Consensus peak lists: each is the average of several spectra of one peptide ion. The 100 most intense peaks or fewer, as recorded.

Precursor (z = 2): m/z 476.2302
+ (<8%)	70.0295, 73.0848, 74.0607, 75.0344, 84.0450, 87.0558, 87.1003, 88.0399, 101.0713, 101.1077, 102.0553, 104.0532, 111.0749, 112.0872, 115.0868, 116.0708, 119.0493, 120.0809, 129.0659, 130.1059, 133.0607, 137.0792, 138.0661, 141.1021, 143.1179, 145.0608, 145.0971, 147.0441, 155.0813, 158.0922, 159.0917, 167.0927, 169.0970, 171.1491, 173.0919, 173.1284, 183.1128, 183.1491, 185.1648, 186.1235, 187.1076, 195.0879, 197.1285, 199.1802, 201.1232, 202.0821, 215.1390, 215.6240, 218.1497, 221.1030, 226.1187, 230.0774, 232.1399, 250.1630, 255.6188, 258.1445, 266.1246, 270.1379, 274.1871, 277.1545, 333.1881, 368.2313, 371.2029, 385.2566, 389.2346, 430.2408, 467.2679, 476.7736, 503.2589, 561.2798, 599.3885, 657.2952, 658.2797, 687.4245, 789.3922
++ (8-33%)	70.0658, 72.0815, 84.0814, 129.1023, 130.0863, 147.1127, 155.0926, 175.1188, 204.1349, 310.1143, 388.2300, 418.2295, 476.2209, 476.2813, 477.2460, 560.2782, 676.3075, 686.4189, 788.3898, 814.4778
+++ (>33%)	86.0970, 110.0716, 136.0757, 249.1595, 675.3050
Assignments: 175.1188 y1 +R; 274.1871 y2 +V; 388.2300 y3 +N; 503.2589 y4 +D; 560.2782 y5 +G; 675.3050 y6 +N(+0.98); 788.3898 y7 +L; 277.1545 b2 +YL; 158.0922 y1-NH3; 371.2029 y3-NH3; 657.2952 y6-H2O; 658.2797 y6-NH3; 249.1595 a2; 202.0821 internal-DN-CO; 230.0774 internal-DN; 72.0815 immonium V; 86.0970 immonium L/I; 87.0558 immonium N; 88.0399 immonium D; 112.0872 immonium R-NH3; 136.0757 immonium Y; 73.0848 immonium V isotope; 87.1003 immonium L/I isotope; 137.0792 immonium Y isotope; 250.1630 a2 isotope; 389.2346 y3 isotope; 561.2798 y5 isotope; 676.3075 y6 isotope; 789.3922 y7 isotope
Best candidate: YLN(+0.98)GDNVR
Confidence: 0.99
Chemical formula: C40H62N12O15 | Theoretical neutral mass: 950.4458 Da | Intensity explained: 47% | Protein's organism: Escherichia coli | Stretches of unproven order: none

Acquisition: The analysed material came from Escherichia coli. Fragmentation used: HCD.